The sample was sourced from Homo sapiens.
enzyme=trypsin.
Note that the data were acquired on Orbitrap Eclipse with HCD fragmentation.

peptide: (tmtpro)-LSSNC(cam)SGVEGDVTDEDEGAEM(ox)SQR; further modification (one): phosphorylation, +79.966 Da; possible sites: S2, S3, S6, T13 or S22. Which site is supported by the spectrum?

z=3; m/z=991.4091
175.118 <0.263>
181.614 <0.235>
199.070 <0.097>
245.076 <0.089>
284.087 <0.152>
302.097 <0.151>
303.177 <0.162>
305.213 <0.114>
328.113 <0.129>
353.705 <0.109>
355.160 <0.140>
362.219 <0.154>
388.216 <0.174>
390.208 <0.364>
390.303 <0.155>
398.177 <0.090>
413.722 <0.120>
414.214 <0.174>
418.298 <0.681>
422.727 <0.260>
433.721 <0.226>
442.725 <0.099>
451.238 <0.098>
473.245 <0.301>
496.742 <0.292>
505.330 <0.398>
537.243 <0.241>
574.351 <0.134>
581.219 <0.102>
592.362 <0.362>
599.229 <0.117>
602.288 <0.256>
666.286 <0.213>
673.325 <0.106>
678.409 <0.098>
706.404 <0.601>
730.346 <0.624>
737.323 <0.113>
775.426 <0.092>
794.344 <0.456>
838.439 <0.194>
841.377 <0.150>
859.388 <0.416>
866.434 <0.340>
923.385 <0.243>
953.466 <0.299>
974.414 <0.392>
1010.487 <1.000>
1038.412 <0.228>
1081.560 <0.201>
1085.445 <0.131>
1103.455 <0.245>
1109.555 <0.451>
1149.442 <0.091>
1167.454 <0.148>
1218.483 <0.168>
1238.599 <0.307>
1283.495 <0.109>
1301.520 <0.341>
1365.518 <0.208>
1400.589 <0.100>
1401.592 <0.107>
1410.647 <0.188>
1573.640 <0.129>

Putting the modification on T13 matches b(7) at 1010.487, b(8) at 1109.555 and b(9) at 1238.599; putting it on S6 does not. Agreement with y(3) at 390.208, y(7) at 794.344 and y(8) at 923.385 is found for T13 but not for S22. The assignment to T13 agrees with b(4) at 706.404, b(7) at 1010.487 and b(8) at 1109.555, while the assignment to S3 does not. Assigned site T13: (tmtpro)-LSSNC(cam)SGVEGDVT(ph)DEDEGAEM(ox)SQR.

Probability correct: 0.99
Peak annotations: 175.12 -> y(1); 245.08 -> DE internal; 284.09 -> EGD-H2O internal; 302.10 -> EGD internal; 303.18 -> y(2); 305.21 -> tag ion; 390.21 -> y(3); 390.30 -> a(1); 418.30 -> b(1); 473.25 -> y(4)-CH4SO; 505.33 -> b(2); 537.24 -> y(4); 574.35 -> b(3)-H2O; 592.36 -> b(3); 602.29 -> y(5)-CH4SO; 666.29 -> y(5); 673.33 -> y(6)-CH4SO; 678.41 -> a(4); 706.40 -> b(4); 730.35 -> y(7)-CH4SO; 737.32 -> y(6); 794.34 -> y(7); 838.44 -> a(5); 859.39 -> y(8)-CH4SO; 866.43 -> b(5); 923.39 -> y(8); 953.47 -> b(6); 974.41 -> y(9)-CH4SO; 1010.49 -> b(7); 1038.41 -> y(9); 1081.56 -> a(8); 1103.46 -> y(10)-CH4SO; 1109.56 -> b(8); 1149.44 -> y(10)-H2O; 1167.45 -> y(10); 1218.48 -> y(11)-CH4SO; 1238.60 -> b(9); 1365.52 -> y(12)-H3PO4; 1410.65 -> b(11)